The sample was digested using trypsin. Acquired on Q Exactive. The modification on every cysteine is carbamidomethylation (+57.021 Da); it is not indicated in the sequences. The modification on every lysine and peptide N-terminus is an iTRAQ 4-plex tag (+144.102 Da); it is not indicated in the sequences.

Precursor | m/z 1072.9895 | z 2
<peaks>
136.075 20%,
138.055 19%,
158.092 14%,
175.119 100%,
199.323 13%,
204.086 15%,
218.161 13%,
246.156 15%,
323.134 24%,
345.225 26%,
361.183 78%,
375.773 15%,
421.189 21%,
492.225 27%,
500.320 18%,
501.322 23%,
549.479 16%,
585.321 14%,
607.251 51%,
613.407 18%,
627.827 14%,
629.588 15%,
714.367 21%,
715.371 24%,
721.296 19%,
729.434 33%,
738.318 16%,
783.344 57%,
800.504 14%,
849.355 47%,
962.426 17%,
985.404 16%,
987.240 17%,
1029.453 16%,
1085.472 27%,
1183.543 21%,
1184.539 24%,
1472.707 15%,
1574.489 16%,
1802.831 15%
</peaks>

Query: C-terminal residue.
That is arginine (R).

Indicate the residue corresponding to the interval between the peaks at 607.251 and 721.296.
The spacing comes out at 114.045. That corresponds to asparagine (N), residue mass 114.043.

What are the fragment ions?
- 136.075: immonium Y
- 158.092: y1-NH3
- 175.119: y1
- 218.161: a1
- 246.156: b1
- 361.183: b2
- 421.189: y3
- 492.225: b3
- 607.251: b4
- 721.296: b5
- 783.344: y6
- 849.355: b6
- 962.426: b7
- 985.404: y8
- 1183.543: y10
- 1184.539: y10 isotope

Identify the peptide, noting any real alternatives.
TDMDNQIVVSDYAQMDR - secure

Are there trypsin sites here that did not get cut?
None.

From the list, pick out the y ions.
y1, y3, y6, y8 and y10.

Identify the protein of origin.
T-complex protein 1 subunit delta (Cct4, P80315), residues 258 to 274.